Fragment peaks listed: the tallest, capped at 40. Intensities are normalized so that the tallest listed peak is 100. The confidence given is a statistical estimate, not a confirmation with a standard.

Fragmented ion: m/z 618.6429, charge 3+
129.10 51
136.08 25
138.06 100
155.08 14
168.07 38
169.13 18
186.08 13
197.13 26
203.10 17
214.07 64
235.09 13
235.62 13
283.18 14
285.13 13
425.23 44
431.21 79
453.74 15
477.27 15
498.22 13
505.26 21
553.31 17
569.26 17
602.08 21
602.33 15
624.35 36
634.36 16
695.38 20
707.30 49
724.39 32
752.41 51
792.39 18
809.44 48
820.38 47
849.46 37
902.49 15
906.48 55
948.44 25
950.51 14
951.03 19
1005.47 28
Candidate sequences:
  EEREYIQGPGAAYKRS (99%)
Modifications: none; Formula: C80H124N24O27; Theoretical neutral mass: 1852.9068 Da; Intensity explained: 39%; Bond coverage: 8 of 15; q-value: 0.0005
Matched peaks:
- immonium Y, 136.08
- y8 2+, 425.23
- y9 2+, 453.74
- y4, 553.31
- y5, 624.35
- y6, 695.38
- b5, 707.30
- y7, 752.41
- a6, 792.39
- b6, 820.38
- y8, 849.46
- y9, 906.48
- b7, 948.44
- b8, 1005.47

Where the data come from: The biological material was derived from Hermetia illucens. Sample conditions: material: whole larvae; time: fifth-instar larvae, 24 h after challenge; treatment: untreated control; extract: 8 M urea lysate, ultrafiltration filtrate (peptides). Digestion enzyme: none used. Fragmentation by HCD; spectra measured on Q Exactive HF-X.